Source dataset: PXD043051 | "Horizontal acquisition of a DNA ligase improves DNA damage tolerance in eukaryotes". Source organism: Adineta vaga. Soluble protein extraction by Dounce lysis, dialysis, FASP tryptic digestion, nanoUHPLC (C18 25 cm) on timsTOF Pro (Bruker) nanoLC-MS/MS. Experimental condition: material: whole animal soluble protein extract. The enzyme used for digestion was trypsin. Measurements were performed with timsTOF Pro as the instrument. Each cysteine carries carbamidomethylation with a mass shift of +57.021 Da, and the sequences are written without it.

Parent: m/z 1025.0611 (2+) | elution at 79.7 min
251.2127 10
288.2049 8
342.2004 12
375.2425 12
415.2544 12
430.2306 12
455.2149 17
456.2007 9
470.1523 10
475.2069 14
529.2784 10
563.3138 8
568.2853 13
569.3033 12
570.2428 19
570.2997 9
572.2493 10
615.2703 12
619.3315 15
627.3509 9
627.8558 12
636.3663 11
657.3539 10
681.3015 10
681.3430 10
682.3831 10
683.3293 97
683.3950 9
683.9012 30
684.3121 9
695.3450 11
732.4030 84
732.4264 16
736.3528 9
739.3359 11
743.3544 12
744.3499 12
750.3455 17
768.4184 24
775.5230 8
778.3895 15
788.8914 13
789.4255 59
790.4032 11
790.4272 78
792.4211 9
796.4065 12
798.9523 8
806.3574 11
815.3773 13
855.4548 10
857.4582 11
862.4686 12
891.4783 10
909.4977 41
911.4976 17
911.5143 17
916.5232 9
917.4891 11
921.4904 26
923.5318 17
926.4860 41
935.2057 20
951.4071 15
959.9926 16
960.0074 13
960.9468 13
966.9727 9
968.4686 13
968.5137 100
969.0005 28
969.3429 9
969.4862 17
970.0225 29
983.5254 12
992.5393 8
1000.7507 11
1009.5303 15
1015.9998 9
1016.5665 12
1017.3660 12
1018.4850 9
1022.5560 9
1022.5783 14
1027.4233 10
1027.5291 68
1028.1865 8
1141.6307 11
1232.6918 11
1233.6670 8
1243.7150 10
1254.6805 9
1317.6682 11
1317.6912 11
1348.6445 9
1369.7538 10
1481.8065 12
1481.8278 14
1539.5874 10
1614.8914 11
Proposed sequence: IPEDIDLLLTHGPPYSIR, 99%
Modified residues: none; Formula: C94H149N23O28; Calculated monoisotopic mass: 2048.0942 Da; Precursor error: +6.5 ppm; Residues whose order the peaks leave open: P2-E3, P13-Y15, I17-R18
Matched peaks: 968.5137: y17^2+, 683.3293: b6, 732.4030: y6, 1027.5291: y9, 789.4255: y7, 909.4977: b8, 926.4860: y8, 683.9012: y12^2+, 768.4184: a7, 570.2428: PEDID internal, 455.2149: b4, 959.9926: y17-NH3^2+, 778.3895: b7-H2O, 1009.5303: y9-H2O, 1022.5783: b9, 375.2425: y3, 627.8558: y11^2+ 13C, 1481.8065: y13, 342.2004: IDL internal, 796.4065: b7, 1317.6912: b12, 891.4783: b8-H2O, 855.4548: y15^2+, 627.3509: y11^2+, 288.2049: y2